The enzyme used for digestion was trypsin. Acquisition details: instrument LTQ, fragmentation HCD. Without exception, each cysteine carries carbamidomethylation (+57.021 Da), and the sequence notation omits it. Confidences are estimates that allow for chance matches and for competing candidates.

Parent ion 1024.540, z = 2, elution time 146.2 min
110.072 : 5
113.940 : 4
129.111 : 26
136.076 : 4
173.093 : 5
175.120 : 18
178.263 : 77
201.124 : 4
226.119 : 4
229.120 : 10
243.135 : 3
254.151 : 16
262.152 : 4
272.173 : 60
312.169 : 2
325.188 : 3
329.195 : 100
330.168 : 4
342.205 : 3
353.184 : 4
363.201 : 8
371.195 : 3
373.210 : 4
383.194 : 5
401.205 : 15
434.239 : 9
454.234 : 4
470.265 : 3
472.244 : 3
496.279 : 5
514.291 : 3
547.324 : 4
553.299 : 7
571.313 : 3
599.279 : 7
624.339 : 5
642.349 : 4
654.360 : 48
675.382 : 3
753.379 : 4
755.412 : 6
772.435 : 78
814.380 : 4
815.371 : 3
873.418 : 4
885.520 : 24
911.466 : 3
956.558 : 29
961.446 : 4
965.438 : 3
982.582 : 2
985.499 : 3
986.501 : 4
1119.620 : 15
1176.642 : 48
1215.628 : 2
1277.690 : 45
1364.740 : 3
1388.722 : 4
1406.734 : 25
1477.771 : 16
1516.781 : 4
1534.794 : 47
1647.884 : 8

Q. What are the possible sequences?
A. ATVELGAETGYALPQLATSR
Conf.: 0.99

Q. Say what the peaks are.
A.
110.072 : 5 ?
113.940 : 4 ?
129.111 : 26 ?
136.076 : 4 imm Y
173.093 : 5 b2
175.120 : 18 y1
178.263 : 77 ?
201.124 : 4 int. TV
226.119 : 4 int. PQ
229.120 : 10 int. VE
243.135 : 3 int. EL
254.151 : 16 b3-H2O
262.152 : 4 y2
272.173 : 60 ?
312.169 : 2 ?
325.188 : 3 ?
329.195 : 100 ?
330.168 : 4 int. TVE
342.205 : 3 int. VEL
353.184 : 4 ?
363.201 : 8 y3
371.195 : 3 int. ELGA
373.210 : 4 a4
383.194 : 5 b4-H2O
401.205 : 15 b4
434.239 : 9 y4
454.234 : 4 ?
470.265 : 3 ?
472.244 : 3 ?
496.279 : 5 b5-H2O
514.291 : 3 b5
547.324 : 4 y5
553.299 : 7 b6-H2O
571.313 : 3 b6
599.279 : 7 ?
624.339 : 5 b7-H2O
642.349 : 4 b7
654.360 : 48 ?
675.382 : 3 y6
753.379 : 4 b8-H2O
755.412 : 6 y7-NH3
772.435 : 78 y7
814.380 : 4 ?
815.371 : 3 ?
873.418 : 4 ?
885.520 : 24 y8
911.466 : 3 ?
956.558 : 29 y9
961.446 : 4 ?
965.438 : 3 ?
982.582 : 2 ?
985.499 : 3 ?
986.501 : 4 ?
1119.620 : 15 y10
1176.642 : 48 y11
1215.628 : 2 ?
1277.690 : 45 y12
1364.740 : 3 ?
1388.722 : 4 y13-H2O
1406.734 : 25 y13
1477.771 : 16 y14
1516.781 : 4 y15-H2O
1534.794 : 47 y15
1647.884 : 8 y16

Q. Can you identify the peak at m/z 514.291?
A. The peak at m/z 514.291 belongs to b5, i.e. the first 5 residues (ATVEL), charge 1+.

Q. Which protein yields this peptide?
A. Probable protein secretion protein, HlyD family (RHE_CH03411, Q2K4R8), residues 296 to 315.